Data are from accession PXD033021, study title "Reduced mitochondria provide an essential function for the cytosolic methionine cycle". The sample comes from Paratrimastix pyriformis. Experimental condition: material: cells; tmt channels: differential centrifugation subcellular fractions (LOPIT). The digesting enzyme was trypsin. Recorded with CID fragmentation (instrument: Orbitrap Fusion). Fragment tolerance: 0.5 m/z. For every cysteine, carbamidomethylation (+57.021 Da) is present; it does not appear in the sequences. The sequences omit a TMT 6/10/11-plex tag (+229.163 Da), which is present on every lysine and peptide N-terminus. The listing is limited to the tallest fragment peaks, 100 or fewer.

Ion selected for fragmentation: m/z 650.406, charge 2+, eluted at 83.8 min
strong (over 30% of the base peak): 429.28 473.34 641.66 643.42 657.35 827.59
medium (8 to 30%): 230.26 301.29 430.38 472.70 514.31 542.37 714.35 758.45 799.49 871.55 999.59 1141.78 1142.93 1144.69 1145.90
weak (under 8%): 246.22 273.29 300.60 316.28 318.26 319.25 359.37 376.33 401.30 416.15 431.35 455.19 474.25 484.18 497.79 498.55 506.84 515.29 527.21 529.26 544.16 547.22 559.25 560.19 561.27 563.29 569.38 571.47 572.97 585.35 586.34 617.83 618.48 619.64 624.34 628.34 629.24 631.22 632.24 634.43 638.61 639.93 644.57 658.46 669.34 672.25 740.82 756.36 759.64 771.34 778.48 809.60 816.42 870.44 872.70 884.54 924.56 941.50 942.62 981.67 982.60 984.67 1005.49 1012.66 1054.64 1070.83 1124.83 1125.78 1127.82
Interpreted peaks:
| m/z | ion |
|---|---|
| 376.33 | y1 +K |
| 473.34 | y2 +P |
| 586.34 | y3 +L |
| 643.42 | y4 +G |
| 758.45 | y5 +D |
| 871.55 | y6 +I |
| 999.59 | y7 +Q |
| 301.29 | b1 +A |
| 429.28 | b2 +Q |
| 542.37 | b3 +I |
| 657.35 | b4 +D |
| 714.35 | b5 +G |
| 827.59 | b6 +L |
| 982.60 | y7-NH3 |
| 273.29 | a1 |
| 401.30 | a2 |
| 514.31 | a3 |
| 799.49 | a6 |
| 641.66 | precursor-H2O++ |
| 430.38 | b2 isotope |
| 474.25 | y2 isotope |
| 644.57 | y4 isotope |
| 658.46 | b4 isotope |
| 759.64 | y5 isotope |
| 872.70 | y6 isotope |
Peptide candidates:
1. AQIDGLPK	0.99
PTMs: only the fixed ones
Monoisotopic mass: 1298.7964 Da
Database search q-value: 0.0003
Species: Paratrimastix pyriformis
Measured neutral mass: 1298.797 Da
Order not fixed by the main ion series: none